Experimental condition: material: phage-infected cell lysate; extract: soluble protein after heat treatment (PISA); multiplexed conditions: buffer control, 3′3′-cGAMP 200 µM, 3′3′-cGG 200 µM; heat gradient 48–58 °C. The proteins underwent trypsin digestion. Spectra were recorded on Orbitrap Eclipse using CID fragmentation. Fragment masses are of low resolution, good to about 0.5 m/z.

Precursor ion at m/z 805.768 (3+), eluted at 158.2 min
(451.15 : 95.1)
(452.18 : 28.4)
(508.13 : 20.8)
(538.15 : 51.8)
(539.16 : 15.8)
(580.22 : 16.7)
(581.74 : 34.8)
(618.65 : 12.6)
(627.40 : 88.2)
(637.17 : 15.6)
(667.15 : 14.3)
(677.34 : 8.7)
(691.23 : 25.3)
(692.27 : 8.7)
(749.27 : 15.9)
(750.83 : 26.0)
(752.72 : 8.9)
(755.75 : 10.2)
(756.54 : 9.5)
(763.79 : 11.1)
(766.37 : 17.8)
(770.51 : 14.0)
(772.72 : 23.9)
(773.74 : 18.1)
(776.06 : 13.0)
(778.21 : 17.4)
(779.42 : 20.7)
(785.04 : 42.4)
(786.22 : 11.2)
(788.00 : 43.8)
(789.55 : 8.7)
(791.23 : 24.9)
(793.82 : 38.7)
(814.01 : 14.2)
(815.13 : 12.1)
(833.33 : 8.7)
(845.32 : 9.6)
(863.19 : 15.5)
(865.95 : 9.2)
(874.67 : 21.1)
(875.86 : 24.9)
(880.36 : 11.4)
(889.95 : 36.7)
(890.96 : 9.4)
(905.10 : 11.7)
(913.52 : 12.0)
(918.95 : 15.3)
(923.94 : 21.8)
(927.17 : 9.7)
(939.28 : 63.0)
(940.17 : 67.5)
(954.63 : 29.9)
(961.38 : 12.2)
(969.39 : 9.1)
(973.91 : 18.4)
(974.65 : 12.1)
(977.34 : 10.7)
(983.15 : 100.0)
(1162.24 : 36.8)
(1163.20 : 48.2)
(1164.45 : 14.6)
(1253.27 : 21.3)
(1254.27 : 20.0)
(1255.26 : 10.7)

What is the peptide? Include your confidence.
(+304.21)-GETVSLGDVPDQVFSEK(+304.21)
Conf.: confident

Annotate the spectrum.
451.15: y1; 452.18: y1 isotope; 580.22: y2; 581.74: b9++; 627.40: y8++; 667.15: y3; 691.23: b4; 692.27: b4 isotope; 778.21: b5; 874.67: b14++; 983.15: b16++; 1162.24: b9; 1253.27: y8; 1254.27: y8 isotope